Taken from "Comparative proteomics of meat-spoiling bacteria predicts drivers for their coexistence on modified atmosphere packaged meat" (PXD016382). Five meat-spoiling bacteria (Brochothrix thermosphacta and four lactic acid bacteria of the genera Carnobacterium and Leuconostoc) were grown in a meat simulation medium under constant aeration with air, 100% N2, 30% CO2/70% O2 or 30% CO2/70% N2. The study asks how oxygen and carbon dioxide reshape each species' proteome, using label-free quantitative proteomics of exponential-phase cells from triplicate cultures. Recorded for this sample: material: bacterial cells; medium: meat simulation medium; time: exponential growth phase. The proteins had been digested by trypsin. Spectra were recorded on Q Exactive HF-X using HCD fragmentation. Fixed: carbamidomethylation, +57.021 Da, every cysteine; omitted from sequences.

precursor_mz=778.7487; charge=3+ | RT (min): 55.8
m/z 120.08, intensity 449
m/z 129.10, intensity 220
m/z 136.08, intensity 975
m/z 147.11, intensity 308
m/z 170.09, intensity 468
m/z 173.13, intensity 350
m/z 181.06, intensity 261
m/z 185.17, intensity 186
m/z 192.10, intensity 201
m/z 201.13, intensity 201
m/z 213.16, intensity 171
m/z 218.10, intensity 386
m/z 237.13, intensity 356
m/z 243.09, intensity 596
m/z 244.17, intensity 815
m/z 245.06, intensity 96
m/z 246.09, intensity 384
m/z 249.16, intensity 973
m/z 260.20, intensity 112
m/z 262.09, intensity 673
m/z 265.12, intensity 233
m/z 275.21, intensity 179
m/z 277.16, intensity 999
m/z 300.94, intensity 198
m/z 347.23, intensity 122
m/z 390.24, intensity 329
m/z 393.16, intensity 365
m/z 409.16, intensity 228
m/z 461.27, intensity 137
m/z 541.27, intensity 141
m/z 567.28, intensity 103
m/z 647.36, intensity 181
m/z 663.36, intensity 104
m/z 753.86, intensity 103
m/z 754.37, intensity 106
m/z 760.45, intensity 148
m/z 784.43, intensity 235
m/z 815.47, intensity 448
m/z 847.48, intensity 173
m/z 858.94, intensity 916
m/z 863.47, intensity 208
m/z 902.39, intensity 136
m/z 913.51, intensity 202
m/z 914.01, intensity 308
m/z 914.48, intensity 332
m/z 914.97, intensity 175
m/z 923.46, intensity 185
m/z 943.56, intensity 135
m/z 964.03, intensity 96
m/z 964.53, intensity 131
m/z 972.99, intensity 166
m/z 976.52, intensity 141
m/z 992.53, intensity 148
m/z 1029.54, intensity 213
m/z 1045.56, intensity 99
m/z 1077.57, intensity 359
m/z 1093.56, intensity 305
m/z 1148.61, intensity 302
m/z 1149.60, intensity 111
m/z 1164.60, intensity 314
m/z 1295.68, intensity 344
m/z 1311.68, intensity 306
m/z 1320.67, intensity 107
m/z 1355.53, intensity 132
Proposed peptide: IYLVEPLGEFENDPNLTDKK, probability 0.90
Modified residues: none | Chemical formula: C106H164N24O35 | Monoisotopic mass: 2333.1791 Da | Mass error: +19.3 ppm | Organism: Carnobacterium maltaromaticum | Observed mass: 2333.224 Da | Residues whose order the peaks leave open: I1-Y2, P6-L7, G8-E9, F10-D13, P14-D18
Ions assigned:
120.08 imm. F
129.10 y1-H2O+
136.08 imm. Y
147.11 y1+
249.16 a2+
275.21 y2+
277.16 b2+
390.24 b3+
541.27 internal PNLTD
753.86 y13++
754.37 y13++ M+1
815.47 y7+
858.94 y15++
923.46 y16++
972.99 y17++
1029.54 y18++
1320.67 y11+
Probably mixed in: NM[+15.9949]FATESIWNSIK, 2+, precursor 778.88. Ions: y2+ 260.20, b2+ 262.09, y3+ 347.23, b3+ 409.16, y5+ 647.36, y6+ 760.45, y7+ 847.48, y9+ 1077.57, y10+ 1148.61, y11+ 1295.68